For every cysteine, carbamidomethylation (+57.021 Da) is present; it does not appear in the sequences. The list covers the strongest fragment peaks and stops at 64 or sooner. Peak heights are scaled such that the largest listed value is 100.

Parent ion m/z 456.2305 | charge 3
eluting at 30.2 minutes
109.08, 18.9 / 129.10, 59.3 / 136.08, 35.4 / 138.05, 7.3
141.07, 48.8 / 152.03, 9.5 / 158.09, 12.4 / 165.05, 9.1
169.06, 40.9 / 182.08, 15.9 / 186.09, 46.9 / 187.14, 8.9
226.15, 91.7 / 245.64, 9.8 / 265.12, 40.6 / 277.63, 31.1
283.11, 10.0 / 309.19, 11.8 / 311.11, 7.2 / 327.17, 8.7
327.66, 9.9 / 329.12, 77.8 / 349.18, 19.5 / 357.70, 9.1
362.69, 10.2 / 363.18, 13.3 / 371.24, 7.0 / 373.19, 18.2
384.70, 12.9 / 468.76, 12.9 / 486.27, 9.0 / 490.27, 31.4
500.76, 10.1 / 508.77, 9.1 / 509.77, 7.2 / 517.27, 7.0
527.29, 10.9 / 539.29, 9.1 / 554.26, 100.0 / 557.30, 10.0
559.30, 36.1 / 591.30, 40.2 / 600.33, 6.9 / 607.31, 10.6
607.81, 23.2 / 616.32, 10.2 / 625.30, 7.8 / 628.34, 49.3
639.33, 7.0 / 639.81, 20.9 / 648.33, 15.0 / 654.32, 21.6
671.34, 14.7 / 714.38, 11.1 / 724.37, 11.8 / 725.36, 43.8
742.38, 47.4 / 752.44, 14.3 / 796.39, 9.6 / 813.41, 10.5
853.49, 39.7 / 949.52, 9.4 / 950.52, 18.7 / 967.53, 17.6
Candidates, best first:
1. ANTLRDAAPKM[Oxidation]Y [0.99]
Formula: C58H95N17O19S; Matched intensity: 66%; Backbone bonds with an ion: 7 of 11; Protein's organism: Homo sapiens
Fragment ions: 182.08 [y1] | 329.12 [y2] | 554.26 [y4] | 277.63 [y4++] | 625.30 [y5] | 591.30 [y10++] | 648.33 [y11++] | 186.09 [b2] | 671.34 [b6] | 742.38 [b7] | 813.41 [b8] | 265.12 [y2-CH4SO] | 311.11 [y2-H2O] | 490.27 [y4-CH4SO] | 245.64 [y4-CH4SO++] | 559.30 [y10-CH4SO++] | 616.32 [y11-CH4SO++] | 639.33 [y11-H2O++] | 639.81 [y11-NH3++] | 169.06 [b2-NH3] | 539.29 [b5-NH3] | 654.32 [b6-NH3] | 327.17 [b6-H2O++] | 327.66 [b6-NH3++] | 724.37 [b7-H2O] | 725.36 [b7-NH3] | 362.69 [b7-H2O++] | 363.18 [b7-NH3++] | 796.39 [b8-NH3] | 158.09 [a2] | 714.38 [a7] | 226.15 [internal-PK] | 371.24 [internal-TLR] | 373.19 [internal-PKM[Oxidation]] | 486.27 [internal-TLRD] | 136.08 [Y immonium]

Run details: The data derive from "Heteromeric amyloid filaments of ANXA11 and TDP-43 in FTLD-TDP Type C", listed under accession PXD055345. The sample was sourced from Homo sapiens. Recorded for this sample: material: prefrontal cortex, sarkosyl-insoluble filament extract; clinical group: FTLD-TDP type C; extract: sarkosyl-insoluble, chymotrypsin digest; fraction: 4. The peptides result from digestion with chymotrypsin. MS/MS on Q Exactive Plus, fragmentation by HCD.